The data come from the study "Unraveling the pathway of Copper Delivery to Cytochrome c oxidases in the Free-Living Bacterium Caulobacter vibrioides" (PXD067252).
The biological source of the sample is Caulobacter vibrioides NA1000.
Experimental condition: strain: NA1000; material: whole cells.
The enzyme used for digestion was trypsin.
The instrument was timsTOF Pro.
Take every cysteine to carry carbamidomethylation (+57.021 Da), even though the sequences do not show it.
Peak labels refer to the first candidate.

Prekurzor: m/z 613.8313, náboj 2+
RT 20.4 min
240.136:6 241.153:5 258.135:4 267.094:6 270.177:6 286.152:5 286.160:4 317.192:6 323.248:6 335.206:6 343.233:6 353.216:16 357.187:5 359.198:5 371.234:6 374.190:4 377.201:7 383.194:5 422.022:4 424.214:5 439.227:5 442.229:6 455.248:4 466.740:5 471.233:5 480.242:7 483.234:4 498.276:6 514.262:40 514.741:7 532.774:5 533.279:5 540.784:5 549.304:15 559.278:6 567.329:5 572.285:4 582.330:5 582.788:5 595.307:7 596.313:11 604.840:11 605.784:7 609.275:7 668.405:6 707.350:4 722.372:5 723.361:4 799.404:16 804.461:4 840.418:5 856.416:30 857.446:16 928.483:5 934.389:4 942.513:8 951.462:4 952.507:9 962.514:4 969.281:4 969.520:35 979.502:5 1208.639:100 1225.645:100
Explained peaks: 240.136 (b2-H2O), 343.233 (a3), 353.216 (b3-H2O), 359.198 (y3-H2O), 371.234 (b3), 377.201 (y3), 514.262 (y4), 540.784 (b9^2), 549.304 (y9^2), 596.313 (b5-H2O), 799.404 (y6), 856.416 (y7), 952.507 (y8-NH3), 969.520 (y8), 979.502 (b8)
Rank 1: EKLGWVHETK
Match confidence: confident, 99%
PTMs: none | Formula: C56H87N15O16 | Calculated mass: 1225.6455 Da | Bond coverage: 8 of 9 | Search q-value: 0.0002 | Protein: GDP-mannose 4,6-dehydratase (gmd, A0A0H3C5Y5) | Protein positions: 324-333 | Species: Caulobacter vibrioides | Measured neutral mass: 1225.648 Da | Residues the ladder does not order: W5-V6